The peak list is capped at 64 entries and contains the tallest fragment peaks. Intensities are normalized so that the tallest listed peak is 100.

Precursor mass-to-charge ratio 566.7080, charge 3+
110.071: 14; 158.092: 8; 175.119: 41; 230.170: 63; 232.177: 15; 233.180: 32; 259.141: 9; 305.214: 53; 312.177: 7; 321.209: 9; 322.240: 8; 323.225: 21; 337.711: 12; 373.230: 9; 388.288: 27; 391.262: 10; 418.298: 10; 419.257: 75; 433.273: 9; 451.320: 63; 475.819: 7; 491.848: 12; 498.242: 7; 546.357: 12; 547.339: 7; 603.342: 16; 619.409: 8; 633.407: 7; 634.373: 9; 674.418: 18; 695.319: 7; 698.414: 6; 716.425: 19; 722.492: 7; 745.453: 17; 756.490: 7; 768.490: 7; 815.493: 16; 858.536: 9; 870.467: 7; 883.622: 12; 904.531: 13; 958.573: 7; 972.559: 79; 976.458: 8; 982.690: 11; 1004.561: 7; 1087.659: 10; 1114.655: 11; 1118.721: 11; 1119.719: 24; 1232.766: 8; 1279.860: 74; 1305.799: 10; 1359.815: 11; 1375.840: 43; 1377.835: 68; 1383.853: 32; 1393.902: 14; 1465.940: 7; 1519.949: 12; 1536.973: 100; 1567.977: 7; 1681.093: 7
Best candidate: (tmtpro)-NPSIVK(tmtpro)K(tmtpro)
Estimated confidence: 0.45
Lower-ranked matches: (tmtpro)-NPSLVK(tmtpro)K(tmtpro) (prob. 0.45)
These differ only by I and L, which have the same mass.
Precursor neutral mass: 1697.102 Da
Fragment annotation under the best match: y1 = 451.320, y2 = 883.622, y3 = 982.690, y3++ = 491.848, y6 = 1279.860, b1 = 419.257, b3 = 603.342, b4 = 716.425, b5 = 815.493, b4-H2O = 698.414, a1 = 391.262, tag ion = 305.214

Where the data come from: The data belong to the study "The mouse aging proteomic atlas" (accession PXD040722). This sample is of Mus musculus origin. The sample: strain: C57BL/6J; genotype: wild type; mixed in run: ages 6, 15, 24 and 30 months. The proteins were cleaved with trypsin. The peptides were measured on Orbitrap Fusion Lumos.